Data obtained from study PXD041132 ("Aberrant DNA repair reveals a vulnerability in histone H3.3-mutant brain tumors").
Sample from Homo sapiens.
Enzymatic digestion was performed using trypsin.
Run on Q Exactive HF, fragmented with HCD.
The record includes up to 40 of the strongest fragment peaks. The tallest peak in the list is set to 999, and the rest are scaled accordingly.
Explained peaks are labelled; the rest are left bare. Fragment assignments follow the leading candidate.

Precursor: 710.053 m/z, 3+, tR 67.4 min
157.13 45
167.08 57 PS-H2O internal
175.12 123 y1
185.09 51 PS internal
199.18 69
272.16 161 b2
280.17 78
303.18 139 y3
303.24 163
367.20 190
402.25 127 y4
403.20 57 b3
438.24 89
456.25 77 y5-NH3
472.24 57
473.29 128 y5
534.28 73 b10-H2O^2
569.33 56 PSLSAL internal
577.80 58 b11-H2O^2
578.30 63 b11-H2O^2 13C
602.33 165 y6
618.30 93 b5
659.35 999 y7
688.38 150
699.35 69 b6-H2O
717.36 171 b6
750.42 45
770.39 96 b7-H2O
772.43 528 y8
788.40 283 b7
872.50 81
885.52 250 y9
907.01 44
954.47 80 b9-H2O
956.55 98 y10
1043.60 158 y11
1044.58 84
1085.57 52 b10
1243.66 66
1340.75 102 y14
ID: SK[Propionyl]MSQVAPSLSALIGEAVGAR, 90%
Mods: propionylation on K2; Elemental formula: C91H158N26O30S; Monoisotopic mass: 2127.1358 Da; Matched intensity: 79%; Protein: Nucleolar protein 56 (NOP56, O00567); Position in protein: 287-307; Protein's organism: Homo sapiens; Residues the ladder does not order: S1-K2, S4-Q5, P8-L10, G19-A20